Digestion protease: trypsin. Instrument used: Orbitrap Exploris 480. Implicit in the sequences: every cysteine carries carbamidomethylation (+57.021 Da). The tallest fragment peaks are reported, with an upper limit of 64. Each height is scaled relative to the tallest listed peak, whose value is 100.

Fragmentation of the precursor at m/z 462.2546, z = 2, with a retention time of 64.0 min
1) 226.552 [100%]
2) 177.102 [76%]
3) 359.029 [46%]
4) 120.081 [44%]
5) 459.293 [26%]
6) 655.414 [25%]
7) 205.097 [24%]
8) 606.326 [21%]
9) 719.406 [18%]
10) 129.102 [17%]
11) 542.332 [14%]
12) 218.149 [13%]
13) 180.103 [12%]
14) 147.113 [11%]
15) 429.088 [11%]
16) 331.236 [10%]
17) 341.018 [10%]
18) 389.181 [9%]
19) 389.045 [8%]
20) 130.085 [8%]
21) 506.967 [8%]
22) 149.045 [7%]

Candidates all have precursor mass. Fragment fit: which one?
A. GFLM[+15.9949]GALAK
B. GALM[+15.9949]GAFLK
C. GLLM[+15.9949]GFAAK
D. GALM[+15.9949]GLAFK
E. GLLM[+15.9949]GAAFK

Answer: A, GFLM[+15.9949]GALAK.

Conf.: confident, 99%
What each peak is: imm(F) = 120.081 | y(1)-H2O+ = 129.102 | y(1)-NH3+ = 130.085 | y(1)+ = 147.113 | a(2)+ = 177.102 | b(2)+ = 205.097 | y(2)+ = 218.149 | y(3)+ = 331.236 | y(5)+ = 459.293 | y(6)-CH4SO+ = 542.332 | y(6)+ = 606.326 | y(7)-CH4SO+ = 655.414 | y(7)+ = 719.406